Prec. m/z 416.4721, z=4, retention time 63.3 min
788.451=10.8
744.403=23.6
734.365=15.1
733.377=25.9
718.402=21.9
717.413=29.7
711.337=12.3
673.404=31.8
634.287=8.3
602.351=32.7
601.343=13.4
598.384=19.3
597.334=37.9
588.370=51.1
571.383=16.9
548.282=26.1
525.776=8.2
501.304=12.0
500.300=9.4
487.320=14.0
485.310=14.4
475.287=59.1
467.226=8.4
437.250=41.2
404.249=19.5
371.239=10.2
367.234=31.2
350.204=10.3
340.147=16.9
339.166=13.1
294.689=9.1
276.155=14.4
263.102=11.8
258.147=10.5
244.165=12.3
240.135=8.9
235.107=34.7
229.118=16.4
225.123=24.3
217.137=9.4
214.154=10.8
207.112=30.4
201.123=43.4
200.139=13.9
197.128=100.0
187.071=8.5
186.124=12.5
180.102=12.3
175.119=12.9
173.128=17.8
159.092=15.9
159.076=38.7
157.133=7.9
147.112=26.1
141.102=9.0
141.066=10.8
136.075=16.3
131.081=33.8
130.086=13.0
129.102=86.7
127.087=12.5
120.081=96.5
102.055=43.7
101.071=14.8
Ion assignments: 147.112 = y1 +K | 276.155 = y2 +E | 404.249 = y3 +K | 475.287 = y4 +A | 588.370 = y5 +L | 294.689 = y5(2+) | 717.413 = y6 +E | 788.451 = y7 +A | 525.776 = y9(2+) +DF | 129.102 = y1-18 | 130.086 = y1-17 | 258.147 = y2-18 | 350.204 = y6-18(2+) | 225.123 = b2-17 | 339.166 = b3-18 | 340.147 = b3-17 | 467.226 = b5-18 | 101.071 = a1 | 214.154 = a2 | 102.055 = imm(E) | 120.081 = imm(F)
Matches:
1. QLDAGKDFAELAKEK | 99%
Modified residues: none
Molecular formula: C73H119N19O25
Calculated mass: 1661.8625 Da
Precursor mass error: -1.9 ppm
Intensity explained: 39%
Cleavages seen: 8 of 14
Precursor neutral mass: 1661.859 Da

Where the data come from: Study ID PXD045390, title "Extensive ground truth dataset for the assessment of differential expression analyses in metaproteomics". Protease for the digest: trypsin. Measured on Orbitrap Exploris 480 (HCD).